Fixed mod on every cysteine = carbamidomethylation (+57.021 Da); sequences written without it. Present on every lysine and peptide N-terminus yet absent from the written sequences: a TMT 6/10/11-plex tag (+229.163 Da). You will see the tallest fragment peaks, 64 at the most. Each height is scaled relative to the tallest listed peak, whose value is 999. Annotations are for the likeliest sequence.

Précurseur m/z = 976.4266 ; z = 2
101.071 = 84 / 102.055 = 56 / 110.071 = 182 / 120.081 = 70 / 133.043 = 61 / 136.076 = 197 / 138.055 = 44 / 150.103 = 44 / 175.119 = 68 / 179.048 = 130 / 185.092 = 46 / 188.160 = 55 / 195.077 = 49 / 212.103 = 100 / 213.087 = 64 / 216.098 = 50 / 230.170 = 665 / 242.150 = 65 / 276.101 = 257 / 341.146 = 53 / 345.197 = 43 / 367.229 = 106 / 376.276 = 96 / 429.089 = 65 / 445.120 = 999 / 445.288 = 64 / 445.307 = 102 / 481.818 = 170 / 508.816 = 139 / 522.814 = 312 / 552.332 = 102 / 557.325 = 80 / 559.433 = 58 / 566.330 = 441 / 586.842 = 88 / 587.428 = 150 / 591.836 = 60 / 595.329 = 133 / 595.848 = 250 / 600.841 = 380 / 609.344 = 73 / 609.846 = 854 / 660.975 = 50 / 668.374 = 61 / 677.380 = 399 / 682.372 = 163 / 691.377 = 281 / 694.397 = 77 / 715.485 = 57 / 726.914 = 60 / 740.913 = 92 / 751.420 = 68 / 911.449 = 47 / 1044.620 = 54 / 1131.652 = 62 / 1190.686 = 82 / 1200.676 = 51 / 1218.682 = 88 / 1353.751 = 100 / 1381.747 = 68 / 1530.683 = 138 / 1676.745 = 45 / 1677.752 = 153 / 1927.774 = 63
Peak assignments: 179.048: y1 +C, 276.101: y2 +P, 595.329: b3 +TYT, 694.397: b4 +V, 751.420: b5 +G, 911.449: b6 +C, 1676.745: b12, 102.055: immonium E, 120.081: immonium F, 133.043: immonium C(cam), 136.076: immonium Y, 230.170: intact tag
Call: TYTVGCEECTVFPC
Confidence in the match: 0.75
Other possibilities: other, 0.25

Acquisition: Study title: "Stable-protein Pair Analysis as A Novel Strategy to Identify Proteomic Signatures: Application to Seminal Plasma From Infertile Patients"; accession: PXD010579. The sample analysed here came from Homo sapiens. Sample details: material: seminal plasma. Digestion was done with trypsin. How were the spectra acquired? On LTQ Orbitrap Velos, using HCD.